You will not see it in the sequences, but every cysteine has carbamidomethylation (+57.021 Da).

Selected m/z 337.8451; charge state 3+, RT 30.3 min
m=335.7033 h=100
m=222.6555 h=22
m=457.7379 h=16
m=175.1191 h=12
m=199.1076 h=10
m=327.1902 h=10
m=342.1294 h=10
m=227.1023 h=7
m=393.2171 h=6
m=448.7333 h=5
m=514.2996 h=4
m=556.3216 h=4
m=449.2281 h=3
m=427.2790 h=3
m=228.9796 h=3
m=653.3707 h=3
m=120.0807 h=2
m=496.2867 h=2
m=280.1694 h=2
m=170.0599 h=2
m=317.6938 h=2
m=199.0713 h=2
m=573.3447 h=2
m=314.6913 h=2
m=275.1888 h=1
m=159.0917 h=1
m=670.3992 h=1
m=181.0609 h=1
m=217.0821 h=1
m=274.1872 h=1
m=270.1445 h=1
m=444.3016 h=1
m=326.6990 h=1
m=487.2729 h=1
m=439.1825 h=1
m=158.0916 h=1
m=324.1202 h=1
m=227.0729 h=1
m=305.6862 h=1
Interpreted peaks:
y1 +R 175.1191
y3 +LR 444.3016
y3^2 222.6555
y4 +E 573.3447
y5 +P 670.3992
y5^2 335.7033
y6^2 +D 393.2171
y7^2 +E 457.7379
b2 +PE 227.1023
b3 +D 342.1294
b4 +P 439.1825
y1-NH3 158.0916
y3-NH3 427.2790
y4-NH3 556.3216
y5-NH3 653.3707
y5-H2O^2 326.6990
y5-NH3^2 327.1902
y7-H2O^2 448.7333
y7-NH3^2 449.2281
b3-H2O 324.1202
a2 199.1076
int PELR 496.2867
Candidate peptides:
1. PEDPELRR (0.99)
Modified residues: none | Elemental formula: C42H70N14O15 | Bonds covered: 6 of 7 | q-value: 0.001 | Observed mass: 1010.513 Da | Residues the ladder does not order: L6-R7

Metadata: Protein digestion was performed with trypsin. The measurements used Orbitrap Exploris 480 as the mass spectrometer and HCD for fragmentation.